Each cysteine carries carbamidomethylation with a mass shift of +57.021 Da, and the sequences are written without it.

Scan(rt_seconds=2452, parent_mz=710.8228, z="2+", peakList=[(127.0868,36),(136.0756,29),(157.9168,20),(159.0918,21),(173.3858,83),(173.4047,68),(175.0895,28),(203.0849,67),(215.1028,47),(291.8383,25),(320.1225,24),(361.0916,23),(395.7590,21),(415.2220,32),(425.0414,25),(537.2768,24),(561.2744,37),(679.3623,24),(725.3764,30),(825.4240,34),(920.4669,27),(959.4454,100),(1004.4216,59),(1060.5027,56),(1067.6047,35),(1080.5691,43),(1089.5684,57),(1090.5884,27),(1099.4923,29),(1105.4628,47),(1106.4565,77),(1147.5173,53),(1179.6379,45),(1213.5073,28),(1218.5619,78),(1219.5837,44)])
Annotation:
| m/z | ion |
|---|---|
| 537.28 | y4 |
| 959.45 | y8 |
| 1060.50 | y9 |
| 1147.52 | y10 |
| 1218.56 | y11 |
| 203.08 | b2 |
| 175.09 | a2 |
| 136.08 | imm Y |
| 159.09 | imm W |
Putative peptide: AMASTGYMAGFWK
Assignment confidence: 90%
Also possible: none in contention
Theoretical neutral mass: 1419.6315 Da
Error: -0.3 ppm
Intensity explained: 30%
Cleavages seen: 5 of 12
Protein: Uncharacterized protein (FEAC_24950, A0A0D8FU75)
Location: 211-223
Protein's organism: Ferrimicrobium acidiphilum
Neutral mass: 1419.631 Da
Termini: one end was not made by the enzyme

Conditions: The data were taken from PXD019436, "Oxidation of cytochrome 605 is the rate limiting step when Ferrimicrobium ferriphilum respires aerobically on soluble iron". The sample comes from Ferrimicrobium acidiphilum DSM 19497. Sample details: run type: fraction series; strain: DSM 19497; material: cells; fraction: basic reverse phase fraction 02. Protein digestion was performed with trypsin. The peptide ions were fragmented by HCD; the mass spectrometer was Orbitrap Fusion.